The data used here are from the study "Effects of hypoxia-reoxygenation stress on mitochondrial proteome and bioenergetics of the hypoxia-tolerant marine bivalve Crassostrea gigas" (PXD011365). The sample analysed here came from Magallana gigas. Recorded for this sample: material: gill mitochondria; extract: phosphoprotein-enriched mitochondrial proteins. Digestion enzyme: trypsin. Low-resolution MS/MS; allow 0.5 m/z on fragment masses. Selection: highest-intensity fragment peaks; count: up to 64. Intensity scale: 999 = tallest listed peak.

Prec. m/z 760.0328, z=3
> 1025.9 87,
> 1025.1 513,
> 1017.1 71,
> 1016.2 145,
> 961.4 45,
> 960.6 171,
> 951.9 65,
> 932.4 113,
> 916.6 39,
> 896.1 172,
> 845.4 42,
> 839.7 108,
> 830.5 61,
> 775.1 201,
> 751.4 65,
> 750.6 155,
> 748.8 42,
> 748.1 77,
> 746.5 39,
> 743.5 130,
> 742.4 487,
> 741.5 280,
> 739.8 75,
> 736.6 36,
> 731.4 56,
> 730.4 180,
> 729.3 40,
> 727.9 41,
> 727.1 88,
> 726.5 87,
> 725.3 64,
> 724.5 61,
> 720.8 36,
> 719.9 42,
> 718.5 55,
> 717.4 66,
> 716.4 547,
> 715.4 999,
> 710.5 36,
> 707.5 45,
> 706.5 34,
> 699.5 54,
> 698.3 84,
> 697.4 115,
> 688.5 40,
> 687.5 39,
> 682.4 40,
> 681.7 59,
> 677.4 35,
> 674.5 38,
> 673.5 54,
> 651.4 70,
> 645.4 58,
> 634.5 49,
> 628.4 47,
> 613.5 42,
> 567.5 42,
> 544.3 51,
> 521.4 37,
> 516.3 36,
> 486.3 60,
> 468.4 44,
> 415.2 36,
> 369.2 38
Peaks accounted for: 544.3 is y4 | 726.5 is y19+++ | 730.4 is y6 or b6 | 746.5 is y13++ | 775.1 is y14++ or b14++ | 839.7 is y15++ | 845.4 is y7 | 896.1 is y16++ | 932.4 is y8 | 960.6 is y17++ | 1016.2 is y18-H2O++ | 1025.1 is y18++
Best match: TKEELEGEKSSQSDGEQIQR
Confidence: 99%
Formula: C91H152N28O40
Calculated monoisotopic mass: 2277.0721 Da
Intensity explained: 27%
Cleavages seen: 9 of 19
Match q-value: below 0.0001
From protein: NADH dehydrogenase [ubiquinone] 1 alpha subcomplex assembly factor 3 (A0A8W8HVX4)
Taxon: Magallana gigas
Residues whose order the peaks leave open: E6-G7, E8-Q12, D14-E16, Q17-R20